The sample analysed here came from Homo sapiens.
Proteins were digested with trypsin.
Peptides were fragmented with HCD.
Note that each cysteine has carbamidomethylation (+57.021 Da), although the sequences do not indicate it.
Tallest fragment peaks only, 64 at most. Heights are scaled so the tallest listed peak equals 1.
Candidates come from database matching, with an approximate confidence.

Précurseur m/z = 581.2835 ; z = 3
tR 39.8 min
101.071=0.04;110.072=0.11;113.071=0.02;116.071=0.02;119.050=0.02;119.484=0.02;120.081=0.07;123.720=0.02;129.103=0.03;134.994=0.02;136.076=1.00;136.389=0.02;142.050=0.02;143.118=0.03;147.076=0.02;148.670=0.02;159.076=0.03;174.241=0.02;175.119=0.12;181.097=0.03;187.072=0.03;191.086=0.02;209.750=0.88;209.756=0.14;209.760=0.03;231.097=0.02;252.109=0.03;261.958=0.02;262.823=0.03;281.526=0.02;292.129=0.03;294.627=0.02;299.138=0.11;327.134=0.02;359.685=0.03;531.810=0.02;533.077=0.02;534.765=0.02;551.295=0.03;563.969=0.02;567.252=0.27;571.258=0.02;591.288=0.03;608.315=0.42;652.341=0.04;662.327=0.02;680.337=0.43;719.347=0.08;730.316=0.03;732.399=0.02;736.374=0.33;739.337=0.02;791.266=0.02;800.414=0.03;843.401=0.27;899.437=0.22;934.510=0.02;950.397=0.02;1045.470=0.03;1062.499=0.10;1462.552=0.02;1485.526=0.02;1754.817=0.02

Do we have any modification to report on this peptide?
No, there is none to report.

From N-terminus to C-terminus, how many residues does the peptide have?
Residue count: 14.

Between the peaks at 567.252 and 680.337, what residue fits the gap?
The peaks are 113.085 apart, matching leucine or isoleucine (L/I) with residue mass 113.084.

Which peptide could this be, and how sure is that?
  HNSDLIYYQGNYVR	99%

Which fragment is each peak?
[(101.071, "Q immonium"), (110.072, "H immonium"), (136.076, "Y immonium"), (175.119, "y1"), (252.109, "b2"), (292.129, "internal YQ"), (299.138, "internal YY-CO"), (327.134, "internal YY"), (551.295, "y4"), (567.252, "b5"), (591.288, "y5-NH3"), (608.315, "y5"), (652.341, "a6"), (662.327, "b6-H2O"), (680.337, "b6"), (719.347, "y6-NH3"), (736.374, "y6"), (843.401, "b7"), (899.437, "y7"), (1045.470, "y8-NH3"), (1062.499, "y8")]

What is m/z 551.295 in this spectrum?
m/z 551.295 corresponds to y4, i.e. the last 4 residues (NYVR), charge 1+.

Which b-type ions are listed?
b2, b5, b6 and b7.